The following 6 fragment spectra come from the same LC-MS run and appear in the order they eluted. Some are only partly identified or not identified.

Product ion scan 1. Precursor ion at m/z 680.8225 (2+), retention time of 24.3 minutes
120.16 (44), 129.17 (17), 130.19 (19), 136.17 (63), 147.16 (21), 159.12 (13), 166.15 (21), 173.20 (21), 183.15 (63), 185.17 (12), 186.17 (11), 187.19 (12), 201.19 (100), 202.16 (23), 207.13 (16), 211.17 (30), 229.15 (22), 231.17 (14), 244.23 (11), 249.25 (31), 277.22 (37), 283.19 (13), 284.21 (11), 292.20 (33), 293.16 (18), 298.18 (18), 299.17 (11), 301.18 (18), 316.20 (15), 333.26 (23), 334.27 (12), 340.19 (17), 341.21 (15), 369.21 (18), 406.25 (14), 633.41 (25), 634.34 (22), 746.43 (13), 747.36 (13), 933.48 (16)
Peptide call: EVEADALGNEWK
Est. probability: 0.90
Fragment matches:
147.16  y(1) +K
333.26  y(2) +W
633.41  y(5) +GNE
746.43  y(6) +L
229.15  b(2) +EV
129.17  y(1)-H2O
130.19  y(1)-NH3
316.20  y(2)-NH3
211.17  b(2)-H2O
340.19  b(3)-H2O
201.19  a(2)
159.12  W immonium

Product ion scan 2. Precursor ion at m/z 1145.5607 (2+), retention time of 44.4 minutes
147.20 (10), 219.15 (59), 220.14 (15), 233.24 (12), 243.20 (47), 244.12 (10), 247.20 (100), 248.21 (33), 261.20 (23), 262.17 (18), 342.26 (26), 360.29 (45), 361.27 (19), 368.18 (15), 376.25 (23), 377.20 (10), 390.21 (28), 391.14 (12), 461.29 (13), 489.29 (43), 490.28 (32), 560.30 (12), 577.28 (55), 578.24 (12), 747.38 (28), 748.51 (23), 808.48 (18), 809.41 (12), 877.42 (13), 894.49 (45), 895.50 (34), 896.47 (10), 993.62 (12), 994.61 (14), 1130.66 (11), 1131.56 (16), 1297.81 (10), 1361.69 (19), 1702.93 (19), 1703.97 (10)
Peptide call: VFLEVGNAVDDHVFGISNNDK selected as M+1
Est. probability: 0.95
Fragment matches:
147.20  y(1) +K
262.17  y(2) +D
376.25  y(3) +N
490.28  y(4) +N
577.28  y(5) +S
747.38  y(7) +GI
894.49  y(8) +F
993.62  y(9) +V
1130.66  y(10) +H
247.20  b(2) +VF
360.29  b(3) +L
489.29  b(4) +E
877.42  y(8)-NH3
342.26  b(3)-H2O
219.15  a(2)
461.29  a(4)
560.30  y(5)-NH3 or a(5)
578.24  y(5) isotope

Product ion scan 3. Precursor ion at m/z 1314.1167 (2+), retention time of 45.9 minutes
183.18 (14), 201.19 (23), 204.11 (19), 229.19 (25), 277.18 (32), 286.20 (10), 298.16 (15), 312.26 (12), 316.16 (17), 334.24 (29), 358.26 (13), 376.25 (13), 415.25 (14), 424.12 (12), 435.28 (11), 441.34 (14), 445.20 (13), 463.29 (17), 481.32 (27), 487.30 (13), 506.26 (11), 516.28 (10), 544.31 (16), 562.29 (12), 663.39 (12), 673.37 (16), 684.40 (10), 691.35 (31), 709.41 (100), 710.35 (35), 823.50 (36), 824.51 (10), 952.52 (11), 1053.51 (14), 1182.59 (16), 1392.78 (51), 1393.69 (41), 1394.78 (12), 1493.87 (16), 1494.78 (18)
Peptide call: EVFEGEVTELTPIETENPMGGYGK selected as M+1
Est. probability: 0.99
Fragment matches:
204.11  y(2) +GK
481.32  y(5) +GGY
709.41  y(7) +PM
823.50  y(8) +N
952.52  y(9) +E
1053.51  y(10) +T
1182.59  y(11) +E
1392.78  y(13) +PI
1493.87  y(14) +T
229.19  b(2) +EV
376.25  b(3) +F
562.29  b(5) +EG
691.35  b(6) +E
463.29  y(5)-H2O
358.26  b(3)-H2O
487.30  b(4)-H2O
544.31  b(5)-H2O
673.37  b(6)-H2O
201.19  a(2)
663.39  a(6)
710.35  y(7) isotope
824.51  y(8) isotope
1393.69  y(13) isotope
1494.78  y(14) isotope

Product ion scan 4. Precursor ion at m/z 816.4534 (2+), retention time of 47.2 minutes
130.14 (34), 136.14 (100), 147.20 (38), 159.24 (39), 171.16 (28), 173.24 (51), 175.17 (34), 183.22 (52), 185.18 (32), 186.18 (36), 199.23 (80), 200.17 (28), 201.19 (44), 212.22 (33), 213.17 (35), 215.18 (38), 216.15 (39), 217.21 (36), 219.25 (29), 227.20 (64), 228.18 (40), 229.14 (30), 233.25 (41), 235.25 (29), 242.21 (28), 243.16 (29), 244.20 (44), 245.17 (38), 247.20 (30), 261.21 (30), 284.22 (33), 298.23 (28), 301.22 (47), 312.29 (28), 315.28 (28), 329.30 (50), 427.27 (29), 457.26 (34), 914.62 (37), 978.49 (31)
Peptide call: ILTGGIVFGDDANLVK
Est. probability: 0.45
Not ruled out: another sequence or form (confidence 0.55)
Fragment matches:
147.20  y(1) +K
978.49  y(9)
227.20  b(2) +IL
199.23  a(2)

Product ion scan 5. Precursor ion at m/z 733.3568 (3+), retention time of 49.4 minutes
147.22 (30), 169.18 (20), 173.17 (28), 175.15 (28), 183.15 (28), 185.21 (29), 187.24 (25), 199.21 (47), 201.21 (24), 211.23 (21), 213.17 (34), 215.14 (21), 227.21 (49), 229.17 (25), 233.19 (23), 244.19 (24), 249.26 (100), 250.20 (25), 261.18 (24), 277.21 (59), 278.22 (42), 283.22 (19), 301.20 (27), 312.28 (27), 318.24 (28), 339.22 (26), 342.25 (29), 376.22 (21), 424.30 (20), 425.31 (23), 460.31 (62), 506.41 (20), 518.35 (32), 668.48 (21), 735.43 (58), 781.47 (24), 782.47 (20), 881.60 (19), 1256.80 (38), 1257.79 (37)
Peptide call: IYFEEGGFPDYVLNEIHR
Est. probability: 0.90
Fragment matches:
175.15  y(1) +R
312.28  y(2) +H
425.31  y(3) +I
668.48  y(5) +NE
781.47  y(6) +L
506.41  y(13)^3
277.21  b(2) +IY
424.30  b(3) +F
249.26  a(2)

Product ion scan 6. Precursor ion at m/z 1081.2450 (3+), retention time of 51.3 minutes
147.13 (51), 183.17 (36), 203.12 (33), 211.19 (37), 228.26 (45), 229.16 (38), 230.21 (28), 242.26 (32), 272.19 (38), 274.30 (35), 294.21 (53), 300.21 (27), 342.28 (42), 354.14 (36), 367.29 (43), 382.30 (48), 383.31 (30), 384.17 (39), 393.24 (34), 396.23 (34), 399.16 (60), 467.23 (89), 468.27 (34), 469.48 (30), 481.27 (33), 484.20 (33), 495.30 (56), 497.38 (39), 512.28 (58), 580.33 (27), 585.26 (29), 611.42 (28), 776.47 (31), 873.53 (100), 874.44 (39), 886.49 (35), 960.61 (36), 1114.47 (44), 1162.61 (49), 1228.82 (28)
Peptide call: GAGNVIPGGATLLFEVELINISDSPPTANVFK selected as M+1
Est. probability: 0.90
Fragment matches:
147.13  y(1) +K
294.21  y(2) +F
393.24  y(3) +V
776.47  y(7)
873.53  y(8) +P
960.61  y(9) +S
1162.61  y(11) +SD
300.21  b(4)
399.16  b(5) +V
512.28  b(6) +I
495.30  b(6)-NH3
874.44  y(8) isotope

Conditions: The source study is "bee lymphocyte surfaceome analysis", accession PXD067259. Origin (species): Apis mellifera. Sample details: material: hemocytes; extract: cell-surface tryptic shaving peptides. Digested with trypsin. Measured on Orbitrap Exploris 240 (HCD). Fragments were measured at unit resolution, so match them within 0.5 m/z.